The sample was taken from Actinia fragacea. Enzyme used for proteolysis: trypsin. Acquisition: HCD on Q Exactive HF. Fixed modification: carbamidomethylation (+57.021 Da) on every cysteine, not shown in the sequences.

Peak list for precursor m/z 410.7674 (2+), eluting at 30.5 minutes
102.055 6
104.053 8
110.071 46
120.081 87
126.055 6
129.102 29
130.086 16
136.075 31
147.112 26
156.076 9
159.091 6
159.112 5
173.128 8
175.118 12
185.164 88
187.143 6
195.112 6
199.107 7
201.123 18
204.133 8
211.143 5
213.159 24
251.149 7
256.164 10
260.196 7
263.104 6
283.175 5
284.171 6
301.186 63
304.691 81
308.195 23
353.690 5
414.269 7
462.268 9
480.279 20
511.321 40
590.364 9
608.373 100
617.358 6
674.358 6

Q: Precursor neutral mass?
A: 819.520 Da, found by subtracting 1.00728 from the m/z and multiplying the difference by 2.

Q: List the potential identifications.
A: IVPPLPGK
How sure: confident, 99%

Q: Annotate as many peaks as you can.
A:
129.102	y1-H2O
130.086	y1-NH3
147.112	y1
185.164	a2
195.112	internal PP
204.133	y2
211.143	internal PL
213.159	b2
256.164	y5 2+
283.175	y3-H2O
301.186	y3
304.691	y6 2+
308.195	internal PPL
414.269	y4
462.268	internal PPLPG
511.321	y5
608.373	y6

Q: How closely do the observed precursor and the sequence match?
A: That is an error of -1.9 ppm, since the calculated m/z is 410.7682.

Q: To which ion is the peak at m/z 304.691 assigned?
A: The ion y6 2+ gives the peak at m/z 304.691; it corresponds to the last 6 residues (PPLPGK), charge 2+.

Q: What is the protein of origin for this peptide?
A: Sorting nexin-3 (LOC116286972, A0A6P8GYY9, Actinia tenebrosa), residues 93 to 100.